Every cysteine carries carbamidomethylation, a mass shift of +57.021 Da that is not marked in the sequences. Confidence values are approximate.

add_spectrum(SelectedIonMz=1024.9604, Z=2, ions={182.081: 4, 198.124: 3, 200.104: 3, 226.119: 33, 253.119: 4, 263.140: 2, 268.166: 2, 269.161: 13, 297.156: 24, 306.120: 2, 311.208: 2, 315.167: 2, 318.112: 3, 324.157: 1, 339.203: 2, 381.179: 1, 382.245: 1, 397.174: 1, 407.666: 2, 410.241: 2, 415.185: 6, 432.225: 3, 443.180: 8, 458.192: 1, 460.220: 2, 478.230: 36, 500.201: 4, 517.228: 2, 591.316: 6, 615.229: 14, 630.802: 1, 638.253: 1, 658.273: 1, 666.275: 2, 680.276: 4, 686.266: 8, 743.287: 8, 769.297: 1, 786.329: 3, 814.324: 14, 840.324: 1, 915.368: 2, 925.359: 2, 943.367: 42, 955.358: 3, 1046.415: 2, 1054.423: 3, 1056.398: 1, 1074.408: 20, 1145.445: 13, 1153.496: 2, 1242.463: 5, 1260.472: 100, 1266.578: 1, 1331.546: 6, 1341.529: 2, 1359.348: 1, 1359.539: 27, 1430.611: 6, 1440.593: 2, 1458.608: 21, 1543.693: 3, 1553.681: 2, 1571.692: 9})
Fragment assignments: y1 +Y at 182.081; y2 +A at 253.119; y3 +A at 324.157; y4 +G at 381.179; y5 +P at 478.230; y6 +L at 591.316; b3 +[Gln->pyro-Glu]-QGH at 306.120; b4 +H at 443.180; b5 +G at 500.201; b6 +D at 615.229; b7 +A at 686.266; b8 +G at 743.287; b9 +A at 814.324; b10 +E at 943.367; b11 +M at 1074.408; b12 +A at 1145.445; b13 +D at 1260.472; b14 +V at 1359.539; b14^2+ at 680.276; b15 +V at 1458.608; b16 +L at 1571.692; b10-H2O at 925.359; b11-H2O at 1056.398; b13-H2O at 1242.463; b14-H2O at 1341.529; b15-H2O at 1440.593; b16-H2O at 1553.681; a4 at 415.185; a7 at 658.273; a9 at 786.329; a10 at 915.368; a11 at 1046.415; a14 at 1331.546; a15 at 1430.611; a16 at 1543.693; internal AGA at 200.104; internal PGA at 226.119; internal LPG at 268.166; internal PGAA at 297.156; internal MAD at 318.112; internal LPGA at 339.203
Sequence: [Gln->pyro-Glu]-QGHHGDAGAEMADVVLPGAAY
Confidence: 99%
Mods: cyclisation to pyroglutamate on the N-terminus
Molecular formula: C88H129N25O30S
Precursor error: +0.2 ppm
Matched intensity: 89%
Bond coverage: 18 of 20
Organism: Caenorhabditis elegans
Stretches of unproven order: Q1-H3

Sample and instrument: The specimen is from Caenorhabditis elegans. Conditions of this sample: strain: syp-4::ha(ie29); gfp::cosa-1(meIs8); genotype: HA-tagged SYP-4, GFP-tagged COSA-1; material: meiotic nuclei from germline; time: young adult (48 hours after L1); medium: peptone-enriched nematode growth medium with E. coli OP50; treatment: bait: anti-HA antibody (SYP-4::HA); extract: anti-HA immunoprecipitation, in-gel digestion. Proteins were cut into peptides with chymotrypsin.